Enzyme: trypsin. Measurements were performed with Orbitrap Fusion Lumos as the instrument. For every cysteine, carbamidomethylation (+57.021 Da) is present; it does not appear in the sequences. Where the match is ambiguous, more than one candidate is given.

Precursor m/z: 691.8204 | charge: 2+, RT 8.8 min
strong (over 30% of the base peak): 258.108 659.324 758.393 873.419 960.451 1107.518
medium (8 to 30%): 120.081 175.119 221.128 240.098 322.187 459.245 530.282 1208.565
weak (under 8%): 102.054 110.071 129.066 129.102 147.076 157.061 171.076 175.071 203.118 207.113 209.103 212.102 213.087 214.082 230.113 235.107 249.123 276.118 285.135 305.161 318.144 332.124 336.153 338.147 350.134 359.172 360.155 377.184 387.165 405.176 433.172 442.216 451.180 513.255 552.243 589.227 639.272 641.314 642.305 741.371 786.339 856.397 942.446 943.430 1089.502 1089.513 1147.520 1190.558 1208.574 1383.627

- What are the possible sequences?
  SSTFSDVEAHFR
Confidence: secure

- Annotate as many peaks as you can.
  y1 = 175.119, y2 = 322.187, y3 = 459.245, y4 = 530.282, y5 = 659.324, y6 = 758.393, y7 = 873.419, y8 = 960.451, y9 = 1107.518, y10 = 1208.574, b2 = 175.071, b3 = 276.118, y2-NH3 = 305.161, y3-NH3 = 442.216, y4-NH3 = 513.255, y5-H2O = 641.314, y6-NH3 = 741.371, y7-NH3 = 856.397, y8-H2O = 942.446, y8-NH3 = 943.430, y9-H2O = 1089.513, y10-H2O = 1190.558, b2-H2O = 157.061, b3-H2O = 258.108, b4-H2O = 405.176, a2 = 147.076, internal FS-CO = 207.113, internal AH = 209.103, internal TF-CO = 221.128, internal FS = 235.107, internal TF = 249.123, internal HF = 285.135, internal STF-H2O = 318.144, internal FSD-H2O = 332.124, internal STF = 336.153, internal EAH = 338.147, internal FSD = 350.134, internal TFSD = 451.180, imm. E = 102.054, imm. H = 110.071, imm. F = 120.081

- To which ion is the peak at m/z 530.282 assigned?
  Ion y4 is the peak at m/z 530.282: the last 4 residues (AHFR), charge 1+.

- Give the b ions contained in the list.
  b2 and b3.